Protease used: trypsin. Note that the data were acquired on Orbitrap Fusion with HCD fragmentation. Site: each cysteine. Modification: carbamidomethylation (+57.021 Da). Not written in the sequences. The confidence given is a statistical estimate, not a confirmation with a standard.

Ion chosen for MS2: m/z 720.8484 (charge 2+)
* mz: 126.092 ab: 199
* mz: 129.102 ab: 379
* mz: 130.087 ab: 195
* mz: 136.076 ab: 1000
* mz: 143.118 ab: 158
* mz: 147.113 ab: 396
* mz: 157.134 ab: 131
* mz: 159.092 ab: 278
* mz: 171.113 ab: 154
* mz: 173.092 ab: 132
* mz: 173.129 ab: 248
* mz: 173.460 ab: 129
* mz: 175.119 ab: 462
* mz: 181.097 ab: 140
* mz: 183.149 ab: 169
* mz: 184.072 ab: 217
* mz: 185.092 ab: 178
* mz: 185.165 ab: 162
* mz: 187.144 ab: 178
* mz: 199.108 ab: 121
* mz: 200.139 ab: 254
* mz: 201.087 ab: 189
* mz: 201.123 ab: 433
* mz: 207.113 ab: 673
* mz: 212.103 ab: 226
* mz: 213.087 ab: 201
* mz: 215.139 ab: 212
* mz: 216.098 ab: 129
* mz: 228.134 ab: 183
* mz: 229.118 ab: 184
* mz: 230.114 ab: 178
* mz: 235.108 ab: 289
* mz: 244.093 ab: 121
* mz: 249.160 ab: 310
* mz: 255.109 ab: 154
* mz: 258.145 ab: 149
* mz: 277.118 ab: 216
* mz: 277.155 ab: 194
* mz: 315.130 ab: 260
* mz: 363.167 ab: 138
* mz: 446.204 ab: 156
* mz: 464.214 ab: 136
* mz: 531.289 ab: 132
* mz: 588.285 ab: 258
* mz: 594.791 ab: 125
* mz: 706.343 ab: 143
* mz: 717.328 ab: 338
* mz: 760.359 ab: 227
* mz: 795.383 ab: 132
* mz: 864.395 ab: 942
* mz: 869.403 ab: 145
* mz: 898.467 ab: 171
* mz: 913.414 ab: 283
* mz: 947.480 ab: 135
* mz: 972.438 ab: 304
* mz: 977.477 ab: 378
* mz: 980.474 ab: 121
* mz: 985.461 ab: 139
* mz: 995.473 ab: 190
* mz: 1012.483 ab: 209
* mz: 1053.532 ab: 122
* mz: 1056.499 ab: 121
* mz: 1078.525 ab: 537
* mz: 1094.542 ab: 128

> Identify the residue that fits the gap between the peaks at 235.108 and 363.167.
The residue mass of glutamine (Q) is 128.059, which matches the gap of 128.059.

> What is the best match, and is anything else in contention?
SFQTLFENQNGR
Estimated probability: 0.99

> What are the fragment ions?
y7 864.395
a2 207.113
y9 1078.525
y1 175.119
y8 977.477
y6 717.328
b2 235.108
y5 588.285
b4-H2O 446.204
b3 363.167
b4 464.214
y10-H2O²⁺ 594.791

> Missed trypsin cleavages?
Count: 0.